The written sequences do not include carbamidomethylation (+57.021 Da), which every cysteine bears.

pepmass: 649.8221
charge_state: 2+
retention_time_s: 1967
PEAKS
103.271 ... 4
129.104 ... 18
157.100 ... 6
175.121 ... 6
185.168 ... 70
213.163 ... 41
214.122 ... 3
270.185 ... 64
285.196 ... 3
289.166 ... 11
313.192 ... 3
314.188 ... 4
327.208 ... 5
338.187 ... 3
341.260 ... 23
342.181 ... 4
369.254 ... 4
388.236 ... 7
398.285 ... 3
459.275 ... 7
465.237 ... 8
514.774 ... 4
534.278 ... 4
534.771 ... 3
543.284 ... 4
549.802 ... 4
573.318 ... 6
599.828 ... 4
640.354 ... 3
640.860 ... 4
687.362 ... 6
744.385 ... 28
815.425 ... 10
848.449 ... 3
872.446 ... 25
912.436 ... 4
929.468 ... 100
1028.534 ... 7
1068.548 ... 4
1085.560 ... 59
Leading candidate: IEGVEELHGCR - 60%
Measured neutral mass: 1297.630 Da
Assigned peaks: {"y1": 175.121}

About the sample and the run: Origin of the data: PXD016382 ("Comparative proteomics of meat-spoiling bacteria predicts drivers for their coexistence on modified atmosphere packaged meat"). Conditions of this sample: material: bacterial cells; medium: meat simulation medium; time: exponential growth phase. Digestion protease: trypsin. The fragmentation method was HCD, and the measurements were made on Q Exactive HF-X.